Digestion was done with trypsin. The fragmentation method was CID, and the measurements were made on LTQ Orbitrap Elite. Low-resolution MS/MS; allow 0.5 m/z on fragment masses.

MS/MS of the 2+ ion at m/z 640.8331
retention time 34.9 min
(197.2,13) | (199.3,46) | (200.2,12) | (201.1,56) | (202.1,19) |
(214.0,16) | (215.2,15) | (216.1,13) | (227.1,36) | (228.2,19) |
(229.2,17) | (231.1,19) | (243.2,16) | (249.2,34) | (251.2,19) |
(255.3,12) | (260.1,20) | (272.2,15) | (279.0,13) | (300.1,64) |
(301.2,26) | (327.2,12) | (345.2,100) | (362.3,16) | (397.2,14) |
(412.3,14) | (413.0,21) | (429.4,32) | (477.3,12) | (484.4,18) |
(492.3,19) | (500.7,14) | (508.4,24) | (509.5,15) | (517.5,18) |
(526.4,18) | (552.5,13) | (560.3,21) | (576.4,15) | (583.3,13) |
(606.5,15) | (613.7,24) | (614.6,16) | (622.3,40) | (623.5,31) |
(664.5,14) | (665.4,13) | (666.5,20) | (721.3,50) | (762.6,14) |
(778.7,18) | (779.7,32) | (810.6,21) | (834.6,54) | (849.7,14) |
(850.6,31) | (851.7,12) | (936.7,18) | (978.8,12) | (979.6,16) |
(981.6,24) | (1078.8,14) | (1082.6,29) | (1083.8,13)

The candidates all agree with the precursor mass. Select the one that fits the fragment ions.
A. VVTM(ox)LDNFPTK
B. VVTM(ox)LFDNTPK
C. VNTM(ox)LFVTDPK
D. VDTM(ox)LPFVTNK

The answer is A, VVTM(ox)LDNFPTK.

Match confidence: 0.99
Assigned peaks: y3 = 345.2, y4 = 492.3, y5 = 606.5, y6 = 721.3, y7 = 834.6, y8 = 981.6, y9 = 1082.6, b2 = 199.3, b3 = 300.1, b5 = 560.3, b8 = 936.7, y2-17 = 231.1, y3-18 = 327.2, b4-18 = 429.4, a3 = 272.2, y9 iso1 = 1083.8